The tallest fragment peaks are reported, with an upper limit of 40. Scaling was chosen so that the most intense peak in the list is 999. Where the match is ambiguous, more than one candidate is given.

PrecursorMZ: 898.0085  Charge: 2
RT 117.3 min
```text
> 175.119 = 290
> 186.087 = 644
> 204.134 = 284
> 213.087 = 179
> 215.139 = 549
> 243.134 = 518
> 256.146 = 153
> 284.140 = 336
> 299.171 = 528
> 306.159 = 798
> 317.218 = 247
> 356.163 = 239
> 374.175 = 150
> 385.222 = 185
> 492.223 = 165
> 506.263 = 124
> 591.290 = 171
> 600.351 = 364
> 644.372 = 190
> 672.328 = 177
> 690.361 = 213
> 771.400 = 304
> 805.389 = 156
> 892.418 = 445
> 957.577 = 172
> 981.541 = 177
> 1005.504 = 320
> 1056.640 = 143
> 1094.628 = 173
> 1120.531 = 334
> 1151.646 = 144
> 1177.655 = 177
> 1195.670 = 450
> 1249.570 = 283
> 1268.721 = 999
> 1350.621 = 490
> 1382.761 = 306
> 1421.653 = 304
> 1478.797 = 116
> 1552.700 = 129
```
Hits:
- RIDGTEVPLLTPWIGK (99%)
Modified residues: none
Monoisotopic mass: 1794.0040 Da
Precursor error: -0.8 ppm
Matched intensity: 22%
Bond coverage: 8 of 15
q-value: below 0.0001
Organism: Ruegeria pomeroyi
Order not fixed by the main ion series: R1-D3, G4-E6, P8-L9, P12-W13, G15-K16
Ion assignments: 1195.670 -> b11, 600.351 -> y5, 771.400 -> b7, 204.134 -> y2, 317.218 -> y3, 385.222 -> b3, 672.328 -> b6, 1177.655 -> b11-H2O, 981.541 -> b9, 1094.628 -> b10, 1478.797 -> b13
Further peaks fit a co-eluting peptide: ANILNPDVTLVGIGIER [z=2] - 175.119 -> y1, 186.087 -> b2, 299.171 -> b3, 644.372 -> y6, 957.577 -> y9, 1056.640 -> y10, 1268.721 -> y12, 1382.761 -> y13

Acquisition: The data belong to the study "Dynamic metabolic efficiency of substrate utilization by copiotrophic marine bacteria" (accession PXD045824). Species in the dataset: Alteromonas macleodii and Ruegeria pomeroyi DSS-3. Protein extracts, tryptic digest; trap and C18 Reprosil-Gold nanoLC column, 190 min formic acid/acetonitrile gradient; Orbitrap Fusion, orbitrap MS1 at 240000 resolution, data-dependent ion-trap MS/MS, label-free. Recorded for this sample: strain: DSS-3; material: cells; medium: glucose + acetate. Cleaved with trypsin. MS used: Orbitrap Fusion.